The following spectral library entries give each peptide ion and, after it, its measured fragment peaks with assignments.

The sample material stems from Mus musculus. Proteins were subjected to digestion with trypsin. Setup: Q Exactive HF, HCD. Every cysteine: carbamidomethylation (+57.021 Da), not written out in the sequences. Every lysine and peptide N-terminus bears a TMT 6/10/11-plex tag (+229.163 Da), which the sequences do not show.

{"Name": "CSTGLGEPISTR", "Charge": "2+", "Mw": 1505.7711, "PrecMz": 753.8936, "productMz": [134.993, 136.076, 158.093, 161.092, 171.076, 173.150, 175.119, 176.160, 178.053, 183.149, 186.153, 187.072, 188.160, 189.087, 211.144, 213.844, 213.849, 230.170, 230.177, 244.166, 248.181, 248.187, 259.140, 276.167, 280.166, 298.176, 301.424, 328.161, 343.428, 344.181, 346.172, 350.195, 362.206, 363.199, 376.275, 381.213, 382.167, 390.201, 449.238, 473.329, 477.232, 513.303, 550.286, 555.325, 556.309, 573.336, 578.279, 635.302, 720.391, 731.878, 748.387, 759.397, 805.409, 872.484, 906.455, 930.508, 934.451, 958.156, 1030.554, 1117.583, 1277.616, 1348.649, 1349.654, 1352.661], "abundance": [3, 3, 21, 4, 5, 6, 57, 6, 4, 27, 9, 3, 16, 10, 11, 5, 56, 100, 3, 4, 49, 6, 10, 13, 4, 10, 19, 3, 3, 10, 18, 4, 31, 5, 13, 4, 5, 28, 6, 5, 6, 10, 4, 4, 18, 60, 4, 36, 13, 3, 23, 10, 41, 3, 18, 3, 47, 3, 13, 17, 4, 14, 29, 23], "annotation": ["", "", "y1-NH3", "ST-CO internal", "ST-H2O internal", "", "y1", "", "", "PI-CO internal", "", "GE internal", "", "ST internal", "PI internal", "", "", "intact tag", "", "", "", "", "y2-NH3", "y2", "PIS-H2O internal", "PIS internal", "", "", "", "", "y3-NH3", "", "a1", "y3", "", "", "", "b1", "a2", "", "b2", "", "a3", "y5-H2O", "y5-NH3", "y5", "b3", "b4", "a5", "", "b5", "y7", "b6", "y8", "a7", "", "b7", "", "y10", "y11", "", "", "", ""]}
Est. probability: 99%

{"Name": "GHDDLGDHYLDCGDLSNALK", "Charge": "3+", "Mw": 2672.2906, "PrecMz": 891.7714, "productMz": [120.081, 120.370, 136.076, 138.055, 176.159, 188.160, 225.098, 230.170, 230.176, 248.181, 249.160, 253.093, 273.135, 287.192, 301.130, 301.207, 301.420, 301.431, 310.115, 327.656, 333.086, 376.276, 396.256, 423.198, 424.251, 448.113, 470.223, 471.312, 489.360, 524.754, 529.241, 538.752, 539.278, 541.297, 560.397, 579.714, 590.386, 606.286, 654.305, 657.693, 665.017, 674.440, 694.040, 728.327, 735.115, 735.174, 735.210, 761.472, 767.391, 793.996, 824.409, 862.344, 874.555, 939.437, 1046.604, 1076.495, 1206.634, 1321.664, 1430.856, 1434.737, 1488.513, 1694.699, 2262.538, 2306.281], "abundance": [4, 4, 19, 4, 4, 4, 6, 69, 6, 18, 5, 4, 14, 5, 6, 5, 26, 45, 5, 7, 11, 59, 6, 6, 11, 4, 6, 4, 22, 27, 4, 37, 28, 4, 20, 4, 4, 5, 53, 21, 4, 14, 4, 22, 6, 16, 9, 25, 4, 16, 5, 4, 11, 100, 7, 5, 13, 5, 6, 4, 4, 4, 4, 4], "annotation": ["", "", "Y immonium", "", "", "", "HD-CO internal", "intact tag", "", "", "", "HD internal", "HY-CO internal", "b1", "HY internal", "", "", "", "GDH internal", "b4^2+", "DCG internal", "y1", "a2", "LGDH internal", "b2", "DCGD internal", "b7^2+", "", "y2", "", "DHYL internal", "b8^2+", "b3", "", "y3", "", "", "", "b4", "", "", "y4", "", "", "", "", "", "y5", "b5", "", "b6", "", "y6", "b7", "y8", "b8", "y9", "y10", "", "y11", "", "", "", ""]}
Est. probability: 99%

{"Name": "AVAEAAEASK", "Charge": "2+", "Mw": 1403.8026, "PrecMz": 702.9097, "productMz": [120.081, 173.150, 175.119, 176.160, 186.153, 188.160, 201.087, 229.167, 230.048, 230.170, 230.176, 248.181, 248.187, 271.140, 272.125, 273.212, 273.220, 284.161, 300.155, 301.115, 301.207, 301.428, 306.159, 314.081, 343.254, 350.194, 372.280, 376.275, 382.167, 400.276, 419.227, 443.318, 463.308, 471.313, 472.297, 473.328, 475.334, 498.275, 534.345, 571.367, 572.361, 590.299, 600.356, 643.399, 645.378, 659.430, 663.388, 671.393, 714.435, 727.183, 727.226, 734.425, 742.431, 805.462, 843.477, 871.473, 934.504, 942.509, 1005.544, 1104.608, 1246.682, 1247.682, 1249.693, 1250.694], "abundance": [4, 6, 4, 5, 2, 7, 6, 2, 2, 100, 6, 23, 2, 2, 4, 20, 2, 1, 5, 2, 39, 16, 2, 2, 2, 3, 8, 24, 5, 22, 2, 2, 14, 14, 5, 4, 5, 1, 14, 2, 5, 4, 25, 2, 2, 4, 5, 14, 2, 2, 4, 8, 14, 8, 1, 11, 4, 5, 7, 4, 4, 5, 2, 3], "annotation": ["", "", "", "", "", "", "AE internal", "", "", "intact tag", "", "", "", "", "AEA internal", "a1", "", "", "VAE internal", "", "b1", "", "", "", "", "", "a2", "y1", "", "b2", "", "a3", "y2", "b3", "", "", "", "", "y3", "", "a4", "", "b4", "a5", "y4-H2O", "", "y4", "b5", "a6", "", "", "y5", "b6", "y6", "a7", "b7", "y7", "b8", "y8", "y9", "", "", "", ""]}
Est. probability: 99%

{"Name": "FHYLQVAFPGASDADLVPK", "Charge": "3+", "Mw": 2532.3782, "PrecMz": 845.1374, "productMz": [120.081, 136.076, 155.082, 167.082, 175.119, 200.139, 203.066, 226.119, 228.135, 230.171, 230.177, 242.150, 248.181, 257.653, 274.104, 295.140, 299.171, 301.130, 301.425, 302.098, 302.150, 313.150, 325.187, 339.184, 349.244, 364.162, 376.276, 377.238, 381.729, 382.172, 389.131, 395.727, 404.240, 410.167, 428.178, 445.758, 459.756, 472.327, 473.329, 481.204, 486.303, 495.293, 495.794, 499.215, 502.215, 509.290, 514.298, 544.808, 572.398, 596.232, 614.242, 649.367, 677.362, 685.482, 699.332, 762.450, 790.446, 800.507, 807.472, 890.510, 918.504, 1017.573, 1088.610, 1235.678], "abundance": [10, 18, 11, 2, 2, 2, 2, 10, 2, 27, 2, 2, 6, 2, 3, 4, 2, 2, 4, 3, 2, 5, 2, 11, 3, 3, 19, 10, 4, 2, 4, 7, 5, 6, 9, 5, 27, 2, 100, 2, 6, 2, 2, 3, 2, 5, 32, 3, 8, 3, 12, 5, 24, 3, 2, 2, 21, 2, 3, 3, 20, 9, 9, 2], "annotation": ["F immonium", "Y immonium", "PG internal", "", "", "QV-CO internal", "SD internal", "PGA internal", "QV internal", "intact tag", "", "LQ internal", "", "b2^2+", "ASD internal", "", "QVA internal", "HY internal", "", "DAD internal", "FPG internal", "PGAS internal", "", "b3^2+", "a1", "", "y1", "b1", "", "", "SDAD internal", "b4^2+", "", "", "PGASD internal", "", "b5^2+", "", "y2", "", "a2", "", "", "PGASDA internal", "", "b6^2+", "b2", "b7^2+", "y3", "", "", "a3", "b3", "y4", "", "a4", "b4", "y5", "", "a5", "b5", "b6", "b7", "b8"]}
Est. probability: 99%